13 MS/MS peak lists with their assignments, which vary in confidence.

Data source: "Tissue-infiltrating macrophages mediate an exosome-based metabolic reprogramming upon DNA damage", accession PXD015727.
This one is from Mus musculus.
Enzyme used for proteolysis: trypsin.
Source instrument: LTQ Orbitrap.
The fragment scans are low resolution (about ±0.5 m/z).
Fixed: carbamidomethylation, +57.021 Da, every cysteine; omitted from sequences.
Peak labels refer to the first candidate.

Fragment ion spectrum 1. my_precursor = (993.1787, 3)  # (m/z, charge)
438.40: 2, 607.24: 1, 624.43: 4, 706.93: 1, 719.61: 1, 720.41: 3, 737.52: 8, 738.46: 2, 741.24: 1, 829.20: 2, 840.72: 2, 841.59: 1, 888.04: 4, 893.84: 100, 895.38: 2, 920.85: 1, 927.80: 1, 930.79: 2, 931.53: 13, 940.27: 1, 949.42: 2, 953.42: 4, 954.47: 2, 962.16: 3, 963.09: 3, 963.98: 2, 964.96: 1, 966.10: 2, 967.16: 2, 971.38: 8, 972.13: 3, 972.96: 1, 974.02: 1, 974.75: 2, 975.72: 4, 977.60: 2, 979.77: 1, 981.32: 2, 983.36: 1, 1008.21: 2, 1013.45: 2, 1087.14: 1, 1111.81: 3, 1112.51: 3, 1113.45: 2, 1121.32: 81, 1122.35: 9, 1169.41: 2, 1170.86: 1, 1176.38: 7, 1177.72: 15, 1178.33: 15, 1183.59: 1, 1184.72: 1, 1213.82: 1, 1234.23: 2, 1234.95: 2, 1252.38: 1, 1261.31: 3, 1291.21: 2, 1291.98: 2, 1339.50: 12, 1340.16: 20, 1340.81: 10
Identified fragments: y24+++ = 893.84, y20++ = 1121.32, y24++ = 1340.16, y21++ = 1177.72, y25+++ = 931.53, b7 = 737.52, b22++ = 1176.38, y8 = 953.42, b24++ = 1261.31, b7-NH3 = 720.41, y22++ = 1234.23, b7 isotope = 738.46, y8 isotope = 954.47
First choice: GEIPNLLPEGSVDEDTKMVLVNAVYFK [0.99]

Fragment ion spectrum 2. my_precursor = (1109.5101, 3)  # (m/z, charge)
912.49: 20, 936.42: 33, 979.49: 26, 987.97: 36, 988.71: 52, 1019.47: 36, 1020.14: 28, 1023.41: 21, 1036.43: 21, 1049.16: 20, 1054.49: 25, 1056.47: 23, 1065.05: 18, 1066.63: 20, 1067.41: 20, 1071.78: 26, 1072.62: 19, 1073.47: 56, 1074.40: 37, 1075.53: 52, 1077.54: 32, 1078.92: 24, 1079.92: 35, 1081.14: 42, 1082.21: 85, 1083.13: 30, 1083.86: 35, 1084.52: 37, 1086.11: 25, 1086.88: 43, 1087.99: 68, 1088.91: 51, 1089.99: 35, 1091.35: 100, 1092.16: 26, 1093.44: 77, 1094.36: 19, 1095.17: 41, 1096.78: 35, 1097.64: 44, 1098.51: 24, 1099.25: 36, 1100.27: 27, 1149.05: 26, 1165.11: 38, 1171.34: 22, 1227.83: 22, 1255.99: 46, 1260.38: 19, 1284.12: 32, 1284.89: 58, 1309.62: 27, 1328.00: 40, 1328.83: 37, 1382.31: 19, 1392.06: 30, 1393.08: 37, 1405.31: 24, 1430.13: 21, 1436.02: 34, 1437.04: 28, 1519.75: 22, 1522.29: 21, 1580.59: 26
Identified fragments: b14 = 1075.53, y22++ = 1255.99, y24++ or b27++ = 1328.00, y29+++ = 1019.47, y23++ = 1284.12, y26++ or b28++ = 1392.06
First choice: [+42.0106]-AASGESGASGGGGSTEEAFM[+15.9949]TFYSEVKQIEKR [0.60]

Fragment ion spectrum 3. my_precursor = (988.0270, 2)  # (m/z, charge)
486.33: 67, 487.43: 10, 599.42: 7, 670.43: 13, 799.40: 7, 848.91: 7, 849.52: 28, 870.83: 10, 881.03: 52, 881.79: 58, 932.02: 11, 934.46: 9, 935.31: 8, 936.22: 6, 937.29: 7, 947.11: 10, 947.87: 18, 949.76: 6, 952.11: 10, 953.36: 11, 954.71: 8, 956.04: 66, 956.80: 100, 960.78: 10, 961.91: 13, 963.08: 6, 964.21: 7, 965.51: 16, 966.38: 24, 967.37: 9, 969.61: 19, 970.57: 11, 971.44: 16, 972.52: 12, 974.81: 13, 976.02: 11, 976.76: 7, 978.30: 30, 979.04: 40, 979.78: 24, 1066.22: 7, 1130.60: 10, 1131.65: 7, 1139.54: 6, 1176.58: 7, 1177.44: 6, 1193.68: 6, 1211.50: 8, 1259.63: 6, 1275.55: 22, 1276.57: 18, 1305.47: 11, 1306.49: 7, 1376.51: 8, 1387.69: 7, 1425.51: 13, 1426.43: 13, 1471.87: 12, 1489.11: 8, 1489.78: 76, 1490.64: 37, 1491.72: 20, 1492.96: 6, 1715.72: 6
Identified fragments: b13 = 1489.78, y4 = 486.33, y15++ = 881.03, prec-H2O++ = 979.04, b13 isotope = 1490.64, y9-H2O = 965.51, y6 = 670.43, b13-H2O = 1471.87, b11 = 1305.47, y10 = 1130.60, y4 isotope = 487.43, b12 = 1376.51, y7 = 799.40, b11 isotope = 1306.49, b10 = 1176.58, y5 = 599.42, y12 = 1387.69, y10 isotope = 1131.65, b15 = 1715.72, b10 isotope = 1177.44
First choice: ITPFEEKM[+15.9949]IAEAIPELK [0.99]

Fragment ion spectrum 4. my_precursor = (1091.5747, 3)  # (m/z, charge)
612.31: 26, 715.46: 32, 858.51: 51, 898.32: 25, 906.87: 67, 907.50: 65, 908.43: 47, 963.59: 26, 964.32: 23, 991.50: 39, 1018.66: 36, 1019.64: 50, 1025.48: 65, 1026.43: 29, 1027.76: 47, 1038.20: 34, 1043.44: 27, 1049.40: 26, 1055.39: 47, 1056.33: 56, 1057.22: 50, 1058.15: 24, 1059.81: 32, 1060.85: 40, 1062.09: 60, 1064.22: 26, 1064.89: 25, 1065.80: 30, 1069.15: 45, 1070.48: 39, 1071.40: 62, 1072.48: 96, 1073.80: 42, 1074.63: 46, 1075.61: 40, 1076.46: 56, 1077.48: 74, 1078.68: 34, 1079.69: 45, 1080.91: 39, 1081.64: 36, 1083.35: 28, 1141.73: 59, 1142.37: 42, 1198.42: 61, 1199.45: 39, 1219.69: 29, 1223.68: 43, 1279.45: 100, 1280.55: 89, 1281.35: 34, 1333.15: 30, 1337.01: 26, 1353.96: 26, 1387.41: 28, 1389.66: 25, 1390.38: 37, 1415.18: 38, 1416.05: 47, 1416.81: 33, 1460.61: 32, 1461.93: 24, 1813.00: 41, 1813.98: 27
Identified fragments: y15++ = 906.87, b18++ = 1025.48, y20++ = 1198.42, y19++ = 1141.73, y7 = 858.51, y17++ = 1027.76, y10 = 1223.68, y15 = 1813.00, b9 = 991.50, y24++ = 1415.18, b7 = 715.46, b13 = 1460.61, b11 = 1219.69, y18-H2O++ or y18-NH3++ = 1083.35, y15 isotope = 1813.98, y16++ or a9 = 963.59, y10++ or y5-NH3 = 612.31, y15-H2O++ or y15-NH3++ = 898.32
First choice: SLDKGTLYIVEQIPTYVEYSDQTNVLRK [0.90]

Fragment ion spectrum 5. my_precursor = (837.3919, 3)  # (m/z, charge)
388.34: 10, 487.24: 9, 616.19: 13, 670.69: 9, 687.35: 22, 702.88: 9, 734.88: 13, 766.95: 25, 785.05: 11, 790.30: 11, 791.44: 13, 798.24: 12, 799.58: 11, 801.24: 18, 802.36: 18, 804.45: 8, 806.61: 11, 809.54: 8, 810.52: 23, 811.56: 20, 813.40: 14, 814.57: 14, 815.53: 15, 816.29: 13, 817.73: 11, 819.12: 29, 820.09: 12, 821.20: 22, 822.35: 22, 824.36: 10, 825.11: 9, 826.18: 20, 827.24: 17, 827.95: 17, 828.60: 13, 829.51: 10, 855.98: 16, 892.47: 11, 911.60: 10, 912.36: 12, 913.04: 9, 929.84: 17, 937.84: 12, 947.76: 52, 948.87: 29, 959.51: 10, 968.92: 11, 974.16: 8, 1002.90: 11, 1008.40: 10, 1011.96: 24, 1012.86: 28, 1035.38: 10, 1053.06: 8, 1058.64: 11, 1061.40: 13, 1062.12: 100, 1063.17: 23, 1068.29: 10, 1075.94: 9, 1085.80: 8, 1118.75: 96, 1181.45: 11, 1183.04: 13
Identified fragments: b18++ = 1062.12, b19++ = 1118.75, b16++ = 947.76, y6 = 687.35, b14++ = 855.98, y5 = 616.19, b13++ = 791.44, b15++ or y8-NH3 = 912.36, y9 = 1058.64, y3 = 388.34, b8 = 1008.40, y4 = 487.24
First choice: [+42.0106]-ACSEFSFHM[+15.9949]PSLEELAEVLQK [0.99]

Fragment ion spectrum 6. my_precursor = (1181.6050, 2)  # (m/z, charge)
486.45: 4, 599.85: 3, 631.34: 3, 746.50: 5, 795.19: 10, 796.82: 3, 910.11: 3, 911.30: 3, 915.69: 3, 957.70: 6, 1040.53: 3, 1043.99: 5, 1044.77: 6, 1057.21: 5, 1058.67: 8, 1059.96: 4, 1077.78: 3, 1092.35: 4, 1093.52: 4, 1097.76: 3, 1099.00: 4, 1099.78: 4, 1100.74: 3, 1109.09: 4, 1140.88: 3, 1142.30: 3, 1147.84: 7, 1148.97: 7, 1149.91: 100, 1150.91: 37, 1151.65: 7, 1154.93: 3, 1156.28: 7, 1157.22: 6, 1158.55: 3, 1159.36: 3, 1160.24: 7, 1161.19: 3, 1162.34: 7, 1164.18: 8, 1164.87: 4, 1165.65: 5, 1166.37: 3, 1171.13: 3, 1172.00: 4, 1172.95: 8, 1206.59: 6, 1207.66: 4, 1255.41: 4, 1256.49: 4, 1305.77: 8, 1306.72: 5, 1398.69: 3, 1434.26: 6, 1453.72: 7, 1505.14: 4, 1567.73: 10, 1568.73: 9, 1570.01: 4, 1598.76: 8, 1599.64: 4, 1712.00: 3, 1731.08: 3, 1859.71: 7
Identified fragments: y6 = 795.19, b14 = 1567.73, b14 isotope = 1568.73, y13 = 1598.76, b12 = 1305.77, y18++ = 1058.67, b16 = 1859.71, y9 = 1156.28, b11 = 1206.59, b12 isotope = 1306.72, b7-H2O = 746.50, y8 = 1057.21, y10 = 1255.41, y10 isotope = 1256.49, y13 isotope = 1599.64, b11 isotope = 1207.66
First choice: VFGFSLITNKVVM[+15.9949]DYENLEK [0.99]

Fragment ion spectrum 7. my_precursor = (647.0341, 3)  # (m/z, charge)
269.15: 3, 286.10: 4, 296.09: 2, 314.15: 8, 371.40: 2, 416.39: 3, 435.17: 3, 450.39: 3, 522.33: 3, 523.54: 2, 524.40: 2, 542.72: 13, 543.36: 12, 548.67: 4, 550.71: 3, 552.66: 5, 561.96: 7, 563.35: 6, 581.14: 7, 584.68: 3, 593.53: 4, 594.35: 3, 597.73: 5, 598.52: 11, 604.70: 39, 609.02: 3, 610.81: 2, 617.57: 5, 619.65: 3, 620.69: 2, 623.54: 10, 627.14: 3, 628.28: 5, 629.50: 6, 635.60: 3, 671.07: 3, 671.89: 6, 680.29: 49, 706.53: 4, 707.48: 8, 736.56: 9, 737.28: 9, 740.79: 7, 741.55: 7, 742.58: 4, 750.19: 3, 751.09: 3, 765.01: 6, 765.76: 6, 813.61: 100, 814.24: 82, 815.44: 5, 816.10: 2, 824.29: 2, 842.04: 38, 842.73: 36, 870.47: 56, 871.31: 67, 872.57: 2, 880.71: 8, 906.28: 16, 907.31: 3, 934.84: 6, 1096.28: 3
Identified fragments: y15++ = 813.61, y17++ = 870.47, y12++ = 680.29, y18+++ = 604.70, y16++ = 842.04, y18++ = 906.28, y15+++ = 542.72, y18-H2O+++ = 598.52, y19+++ = 623.54, y13++ = 736.56, b5 = 314.15, y14++ = 765.01, y3 = 416.39, y10++ = 609.02, b5-H2O = 296.09
First choice: AGAGGPGLAALVAFVRDQLR [0.99]

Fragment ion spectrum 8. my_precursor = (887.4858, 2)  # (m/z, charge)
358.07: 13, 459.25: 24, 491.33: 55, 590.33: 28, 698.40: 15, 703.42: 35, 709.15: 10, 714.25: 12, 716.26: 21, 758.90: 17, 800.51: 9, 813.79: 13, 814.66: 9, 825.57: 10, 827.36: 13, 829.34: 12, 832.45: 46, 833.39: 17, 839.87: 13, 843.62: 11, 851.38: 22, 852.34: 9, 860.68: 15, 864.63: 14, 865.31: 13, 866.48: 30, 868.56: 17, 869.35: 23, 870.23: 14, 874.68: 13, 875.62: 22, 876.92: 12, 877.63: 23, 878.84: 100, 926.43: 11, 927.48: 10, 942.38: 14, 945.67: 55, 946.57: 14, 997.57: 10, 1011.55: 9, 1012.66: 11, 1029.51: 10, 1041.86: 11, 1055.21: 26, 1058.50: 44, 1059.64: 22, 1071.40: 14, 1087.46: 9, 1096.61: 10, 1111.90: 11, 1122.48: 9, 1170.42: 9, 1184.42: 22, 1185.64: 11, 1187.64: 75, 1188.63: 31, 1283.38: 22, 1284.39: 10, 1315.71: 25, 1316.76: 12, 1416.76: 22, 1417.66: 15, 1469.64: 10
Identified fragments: prec-H2O++ = 878.84, y10 = 1187.64, y8 = 945.67, y4 = 491.33, y7 = 832.45, y9 = 1058.50, y6 = 703.42, y10 isotope = 1188.63, y5 = 590.33, y11 = 1315.71, b4 = 459.25, y9 isotope = 1059.64, b10 = 1184.42, y12 = 1416.76, b6 = 716.26, y7 isotope = 833.39, b6-H2O = 698.40, y12 isotope = 1417.66, b8 = 942.38, y8 isotope = 946.57, b9 = 1071.40, b3 = 358.07, y11 isotope = 1316.76, b7 = 829.34, y12++ = 709.15, b12 = 1469.64
First choice: [+42.0106]-SEVTKELLELVWGTK [0.99]

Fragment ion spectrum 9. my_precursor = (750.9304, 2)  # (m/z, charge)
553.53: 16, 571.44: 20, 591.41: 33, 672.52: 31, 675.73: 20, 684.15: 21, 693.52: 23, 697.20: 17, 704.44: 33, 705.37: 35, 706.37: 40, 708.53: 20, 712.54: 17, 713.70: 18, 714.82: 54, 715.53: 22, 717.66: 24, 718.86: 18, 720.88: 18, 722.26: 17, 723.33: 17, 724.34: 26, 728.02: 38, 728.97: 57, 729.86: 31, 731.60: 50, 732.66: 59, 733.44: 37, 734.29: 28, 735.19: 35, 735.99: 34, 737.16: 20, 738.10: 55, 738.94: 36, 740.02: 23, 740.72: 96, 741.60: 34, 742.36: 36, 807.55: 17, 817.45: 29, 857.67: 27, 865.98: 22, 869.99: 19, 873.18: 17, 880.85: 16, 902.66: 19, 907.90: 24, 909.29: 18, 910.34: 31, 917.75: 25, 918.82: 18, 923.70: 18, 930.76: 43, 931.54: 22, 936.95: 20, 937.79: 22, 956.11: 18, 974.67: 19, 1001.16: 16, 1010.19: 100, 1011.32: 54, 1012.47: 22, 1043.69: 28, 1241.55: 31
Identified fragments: y8 = 930.76, prec-H2O++ = 742.36, y5 = 591.41, y6 = 704.44, b11 = 1241.55, y7 = 817.45, y9 = 1043.69, y12++ = 693.52, b5 = 571.44
First choice: DVDKILLISEDLK [0.90]

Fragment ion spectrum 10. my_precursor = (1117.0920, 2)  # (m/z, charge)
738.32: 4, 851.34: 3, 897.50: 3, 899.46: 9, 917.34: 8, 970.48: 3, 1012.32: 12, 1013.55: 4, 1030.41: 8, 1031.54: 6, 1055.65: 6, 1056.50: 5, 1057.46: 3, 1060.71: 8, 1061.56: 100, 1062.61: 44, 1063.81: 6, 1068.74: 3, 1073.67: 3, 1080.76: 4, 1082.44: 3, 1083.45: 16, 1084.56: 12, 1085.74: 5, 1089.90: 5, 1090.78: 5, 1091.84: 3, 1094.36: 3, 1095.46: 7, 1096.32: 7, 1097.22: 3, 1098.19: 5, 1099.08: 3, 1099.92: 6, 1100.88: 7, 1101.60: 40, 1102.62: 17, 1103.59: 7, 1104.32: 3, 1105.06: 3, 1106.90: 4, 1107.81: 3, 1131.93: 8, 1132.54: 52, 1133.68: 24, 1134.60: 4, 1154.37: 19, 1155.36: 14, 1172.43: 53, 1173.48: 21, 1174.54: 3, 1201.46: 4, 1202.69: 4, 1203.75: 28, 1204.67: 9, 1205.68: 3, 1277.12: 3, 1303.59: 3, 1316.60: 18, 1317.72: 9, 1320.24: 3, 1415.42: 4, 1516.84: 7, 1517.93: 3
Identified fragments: y9 = 1061.56, b11 = 1172.43, y10 = 1132.54, y9 isotope = 1062.61, b10 = 1101.60, y11 = 1203.75, y10 isotope = 1133.68, b11 isotope = 1173.48, b11-H2O = 1154.37, y12 = 1316.60, b10 isotope = 1102.62, b10-H2O = 1083.45, b11-H2O isotope = 1155.36, b9-H2O = 1012.32, b8-H2O = 899.46, y12 isotope = 1317.72, y11 isotope = 1204.67, b9 = 1030.41, b8 = 917.34, y14 = 1516.84, b9 isotope = 1031.54, y6 = 738.32, y7 = 851.34, y14 isotope = 1517.93
First choice: AQM[+15.9949]ALWTVLAAPLLM[+15.9949]STDLR [0.90]

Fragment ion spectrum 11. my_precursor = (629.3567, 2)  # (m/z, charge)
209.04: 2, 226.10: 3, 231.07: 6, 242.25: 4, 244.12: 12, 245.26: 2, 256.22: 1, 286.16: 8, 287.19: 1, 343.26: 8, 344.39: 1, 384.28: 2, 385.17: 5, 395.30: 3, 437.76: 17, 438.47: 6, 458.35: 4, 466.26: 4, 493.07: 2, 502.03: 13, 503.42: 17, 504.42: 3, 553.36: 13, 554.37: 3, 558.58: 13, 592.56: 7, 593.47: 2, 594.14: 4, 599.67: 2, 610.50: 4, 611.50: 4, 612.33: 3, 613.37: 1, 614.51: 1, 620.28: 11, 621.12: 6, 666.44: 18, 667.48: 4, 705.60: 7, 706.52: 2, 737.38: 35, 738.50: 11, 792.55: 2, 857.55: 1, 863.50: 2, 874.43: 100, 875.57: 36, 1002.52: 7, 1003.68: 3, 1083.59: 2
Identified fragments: y8 = 874.43, y8 isotope = 875.57, y7 = 737.38, y6 = 666.44, b5-H2O = 503.42, y8++ = 437.76, y9++ = 502.03, y5 = 553.36, y10++ = 558.58, y7 isotope = 738.50, prec-H2O++ = 620.28, b6 = 592.56, y9 = 1002.52, b7 = 705.60, y4 = 466.26, y6 isotope = 667.48, y11++ = 594.14, y3 = 395.30, y5 isotope = 554.37, y9 isotope = 1003.68, b8 = 792.55, b9 = 863.50, b6 isotope = 593.47, b7 isotope = 706.52, b3 = 256.22
First choice: AAIKHALSAGYR [0.99]

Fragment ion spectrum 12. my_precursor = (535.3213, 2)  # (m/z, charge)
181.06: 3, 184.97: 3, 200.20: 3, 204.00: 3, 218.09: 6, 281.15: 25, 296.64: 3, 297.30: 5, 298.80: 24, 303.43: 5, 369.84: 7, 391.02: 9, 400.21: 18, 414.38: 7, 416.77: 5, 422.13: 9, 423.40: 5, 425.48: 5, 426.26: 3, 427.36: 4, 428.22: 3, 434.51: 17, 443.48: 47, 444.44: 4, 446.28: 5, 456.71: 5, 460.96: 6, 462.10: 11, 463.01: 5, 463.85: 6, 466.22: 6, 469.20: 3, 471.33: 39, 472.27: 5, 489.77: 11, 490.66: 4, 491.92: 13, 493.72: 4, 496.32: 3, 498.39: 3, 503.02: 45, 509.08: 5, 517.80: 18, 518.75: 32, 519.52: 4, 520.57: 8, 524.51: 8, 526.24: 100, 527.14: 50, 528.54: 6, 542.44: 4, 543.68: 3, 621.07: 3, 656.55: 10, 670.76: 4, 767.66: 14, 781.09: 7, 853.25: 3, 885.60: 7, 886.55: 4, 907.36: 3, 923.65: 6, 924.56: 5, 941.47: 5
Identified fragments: prec-H2O++ = 526.24, y8++ = 443.48, b4 = 400.21, y8-H2O++ = 434.51, y9++ = 491.92, b6 = 656.55, y8 = 885.60, y4 = 414.38, y2 = 218.09, b9 = 923.65, y8 isotope = 886.55, y5 = 542.44, y2-H2O = 200.20
First choice: SPSQKKPVAK [0.95]

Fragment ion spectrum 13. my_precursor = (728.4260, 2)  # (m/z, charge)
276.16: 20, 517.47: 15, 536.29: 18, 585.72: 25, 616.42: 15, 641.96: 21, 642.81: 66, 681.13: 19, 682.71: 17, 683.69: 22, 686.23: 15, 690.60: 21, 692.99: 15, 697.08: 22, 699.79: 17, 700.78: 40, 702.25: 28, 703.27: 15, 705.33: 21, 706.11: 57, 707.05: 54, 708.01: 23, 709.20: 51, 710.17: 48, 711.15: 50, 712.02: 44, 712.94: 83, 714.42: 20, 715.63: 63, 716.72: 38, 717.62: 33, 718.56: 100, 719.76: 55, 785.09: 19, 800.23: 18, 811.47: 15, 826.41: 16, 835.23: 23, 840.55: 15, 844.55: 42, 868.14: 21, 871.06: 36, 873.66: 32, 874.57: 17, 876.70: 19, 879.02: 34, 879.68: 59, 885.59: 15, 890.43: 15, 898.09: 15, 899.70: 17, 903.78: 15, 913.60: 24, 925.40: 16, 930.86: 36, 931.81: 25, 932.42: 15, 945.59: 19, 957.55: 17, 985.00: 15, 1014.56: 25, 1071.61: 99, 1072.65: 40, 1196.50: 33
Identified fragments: y10 = 1071.61, y12++ = 642.81, y7 = 844.55, y10 isotope = 1072.65, b12 = 1196.50, y9 = 1014.56, y10++ = 536.29, y8 = 957.55, y7-H2O = 826.41, y5 = 616.42, y4 = 517.47, b9 = 840.55
First choice: GDLVGGLDIVKELK [0.99]